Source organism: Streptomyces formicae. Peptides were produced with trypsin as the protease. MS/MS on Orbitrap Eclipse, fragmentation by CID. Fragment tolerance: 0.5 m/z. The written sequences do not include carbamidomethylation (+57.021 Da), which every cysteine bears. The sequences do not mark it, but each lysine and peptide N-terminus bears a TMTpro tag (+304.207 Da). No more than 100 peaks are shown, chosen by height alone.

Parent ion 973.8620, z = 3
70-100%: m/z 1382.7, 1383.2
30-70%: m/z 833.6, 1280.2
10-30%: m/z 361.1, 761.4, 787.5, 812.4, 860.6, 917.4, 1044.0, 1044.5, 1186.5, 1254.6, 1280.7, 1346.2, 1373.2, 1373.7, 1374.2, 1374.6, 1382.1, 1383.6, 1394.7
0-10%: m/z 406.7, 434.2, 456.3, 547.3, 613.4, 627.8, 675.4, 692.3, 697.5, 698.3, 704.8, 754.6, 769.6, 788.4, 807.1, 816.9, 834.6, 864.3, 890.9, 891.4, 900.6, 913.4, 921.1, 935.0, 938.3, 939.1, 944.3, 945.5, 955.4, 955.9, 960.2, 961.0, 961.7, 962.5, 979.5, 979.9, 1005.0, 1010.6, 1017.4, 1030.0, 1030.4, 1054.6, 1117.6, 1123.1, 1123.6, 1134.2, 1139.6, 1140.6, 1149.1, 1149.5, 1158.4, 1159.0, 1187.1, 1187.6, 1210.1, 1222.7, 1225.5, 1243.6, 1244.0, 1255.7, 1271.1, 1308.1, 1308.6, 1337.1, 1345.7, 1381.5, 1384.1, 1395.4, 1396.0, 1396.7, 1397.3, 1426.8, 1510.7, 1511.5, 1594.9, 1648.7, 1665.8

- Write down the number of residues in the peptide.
  The peptide is 21 residues long.

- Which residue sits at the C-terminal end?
  R, arginine.

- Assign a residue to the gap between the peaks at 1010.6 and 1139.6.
  They sit 129.0 apart, and that matches glutamate (E) (residue mass 129.0).

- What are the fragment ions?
  361.1 y3 +GER; 962.5 y8; 1394.7 y9 +K; 1594.9 y11 +TV; 1665.8 y12 +A; 833.6 y12^2; 890.9 y13^2 +D; 955.4 y14^2 +E; 1005.0 y15^2 +V; 1054.6 y16^2 +V; 1123.1 y17^2 +H; 1187.1 y19^2 +GA; 1243.6 y20^2 +L; 434.2 b1 +E; 547.3 b2 +L; 675.4 b4 +GA; 812.4 b5 +H; 406.7 b5^2; 1010.6 b7 +VV; 1139.6 b8 +E; 1254.6 b9 +D; 627.8 b9^2; 1426.8 b11 +AT; 979.5 b13^2 +VK; 1044.0 b14^2 +E; 1149.1 b16^2 +PL; 1222.7 b17^2 +F; 1280.2 b18^2 +D; 1308.6 b19^2 +G; 1373.7 b20^2 +E; 1140.6 b8 isotope; 1255.7 b9 isotope

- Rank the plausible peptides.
  ELGAHVVEDATVKEPLFDGER
How sure: 0.99
Competing matches: none found

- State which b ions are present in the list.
  b1, b2, b4, b5, b7, b8, b9, b11, b13, b14, b16, b17, b18, b19 and b20.

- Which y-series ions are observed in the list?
  y3, y8, y9, y11, y12, y13, y14, y15, y16, y17, y19 and y20.

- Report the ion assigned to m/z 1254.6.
  m/z 1254.6 is due to b9, that is, the first 9 residues (ELGAHVVED), charge 1+.

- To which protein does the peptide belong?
  FAD-binding protein (KY5_6674, A0A291QJE3), residues 120 to 140.